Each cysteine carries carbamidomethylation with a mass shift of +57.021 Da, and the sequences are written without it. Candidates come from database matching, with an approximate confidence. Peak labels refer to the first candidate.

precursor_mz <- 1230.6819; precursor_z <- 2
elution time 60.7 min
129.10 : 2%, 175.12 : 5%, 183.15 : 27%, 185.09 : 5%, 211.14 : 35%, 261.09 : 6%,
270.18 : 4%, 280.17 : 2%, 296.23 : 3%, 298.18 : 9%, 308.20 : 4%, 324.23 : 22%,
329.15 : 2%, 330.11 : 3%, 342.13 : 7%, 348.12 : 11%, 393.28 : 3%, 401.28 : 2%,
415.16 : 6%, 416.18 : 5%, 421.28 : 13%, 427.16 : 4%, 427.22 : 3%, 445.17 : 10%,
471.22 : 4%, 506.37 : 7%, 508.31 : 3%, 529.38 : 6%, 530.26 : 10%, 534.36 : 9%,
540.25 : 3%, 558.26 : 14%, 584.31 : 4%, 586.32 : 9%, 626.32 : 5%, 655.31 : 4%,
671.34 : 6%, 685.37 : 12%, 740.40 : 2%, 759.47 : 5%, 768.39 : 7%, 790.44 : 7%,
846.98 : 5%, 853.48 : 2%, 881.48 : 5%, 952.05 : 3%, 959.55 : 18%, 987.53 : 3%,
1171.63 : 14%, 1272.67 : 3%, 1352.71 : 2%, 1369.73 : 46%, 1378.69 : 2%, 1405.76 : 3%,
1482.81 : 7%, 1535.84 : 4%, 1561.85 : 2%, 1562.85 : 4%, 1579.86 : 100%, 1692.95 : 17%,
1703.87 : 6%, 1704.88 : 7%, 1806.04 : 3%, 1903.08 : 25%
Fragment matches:
- y1, 175.12
- y3, 401.28
- y4, 529.38
- y6, 759.47
- y8, 959.55
- y10, 1171.63
- y11, 1272.67
- y12, 1369.73
- y12++, 685.37
- y13, 1482.81
- y14, 1579.86
- y14++, 790.44
- y15, 1692.95
- y15++, 846.98
- y16, 1806.04
- y17, 1903.08
- y17++, 952.05
- b2, 261.09
- b3, 348.12
- b4, 445.17
- b5, 558.26
- b6, 655.31
- b7, 768.39
- b8, 881.48
- y12-NH3, 1352.71
- y14-H2O, 1561.85
- y14-NH3, 1562.85
- b3-H2O, 330.11
- b4-H2O, 427.16
- b5-H2O, 540.25
- a5, 530.26
- a8, 853.48
- internal PI-CO, 183.15
- internal SP, 185.09
- internal PI, 211.14
- internal SPI-H2O, 280.17
- internal SPI, 298.18
- internal PIP, 308.20
- internal IPI, 324.23
- internal PIPI, 421.28
- internal ESPI, 427.22
- internal PIPIL, 534.36
Assignment: MESPIPILPLPTPDAETEKLIR - near certain
PTMs: none
Chemical formula: C111H186N26O34S
Theoretical neutral mass: 2459.3345 Da
Precursor error: +6.0 ppm
Matched intensity: 84%
Backbone bonds with an ion: 16 of 21
From protein: Septin-5 (SEPTIN5, Q99719)
Protein positions: 325-346
Species: Homo sapiens
Stretches of unproven order: M1-E2, P13-D14, A15-E16, T17-E18

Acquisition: The biological source of the sample is Homo sapiens. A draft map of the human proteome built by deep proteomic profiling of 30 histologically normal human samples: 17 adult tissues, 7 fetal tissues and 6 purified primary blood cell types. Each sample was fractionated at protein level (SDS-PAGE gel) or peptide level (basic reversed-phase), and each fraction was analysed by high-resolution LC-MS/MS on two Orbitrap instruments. Sample details: clinical group: histologically normal; time: fetal; material: testis; extract: basic reversed-phase peptide fractionation; method: basic reversed-phase fractionation, LTQ Orbitrap Elite; fraction: 14. The proteins were cleaved with trypsin. Dissociation method: HCD.